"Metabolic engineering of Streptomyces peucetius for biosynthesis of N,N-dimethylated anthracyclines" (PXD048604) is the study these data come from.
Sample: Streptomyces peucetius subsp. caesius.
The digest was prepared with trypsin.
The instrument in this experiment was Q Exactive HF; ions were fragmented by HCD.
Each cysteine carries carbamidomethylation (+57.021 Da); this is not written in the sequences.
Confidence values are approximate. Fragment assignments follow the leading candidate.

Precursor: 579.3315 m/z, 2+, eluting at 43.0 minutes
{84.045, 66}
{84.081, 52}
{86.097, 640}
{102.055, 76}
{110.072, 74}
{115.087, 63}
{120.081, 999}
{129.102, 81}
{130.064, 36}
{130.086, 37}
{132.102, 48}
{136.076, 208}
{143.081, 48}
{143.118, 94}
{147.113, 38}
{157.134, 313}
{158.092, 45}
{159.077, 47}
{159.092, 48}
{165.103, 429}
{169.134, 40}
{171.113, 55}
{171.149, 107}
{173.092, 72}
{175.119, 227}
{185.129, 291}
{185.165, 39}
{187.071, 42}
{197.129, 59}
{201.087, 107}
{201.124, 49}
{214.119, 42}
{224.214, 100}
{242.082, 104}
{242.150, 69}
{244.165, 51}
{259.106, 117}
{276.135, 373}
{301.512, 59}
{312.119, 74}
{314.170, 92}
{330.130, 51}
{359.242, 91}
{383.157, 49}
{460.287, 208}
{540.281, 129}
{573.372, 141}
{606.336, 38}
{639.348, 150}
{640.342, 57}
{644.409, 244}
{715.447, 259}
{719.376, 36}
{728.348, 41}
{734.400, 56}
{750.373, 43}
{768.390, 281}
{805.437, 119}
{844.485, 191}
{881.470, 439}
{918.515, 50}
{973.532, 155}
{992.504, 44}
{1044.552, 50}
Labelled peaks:
  86.097 Imm-L/I
  157.134 a2
  185.129 b2
  715.447 y7
  644.409 y6
  175.119 y1
  460.287 y4
  844.485 y8
  973.532 y9
  573.372 y5
  314.170 b3
  359.242 y3
  102.055 Imm-E
  312.119 internal AEE-H2O
  84.045 Imm-E-H2O
  330.130 internal AEE
  158.092 y1-NH3
Sequence: LAEEAALTALR - 99%
Mods: none
Calculated monoisotopic mass: 1156.6452 Da
Intensity explained: 37%
Precursor neutral mass: 1156.648 Da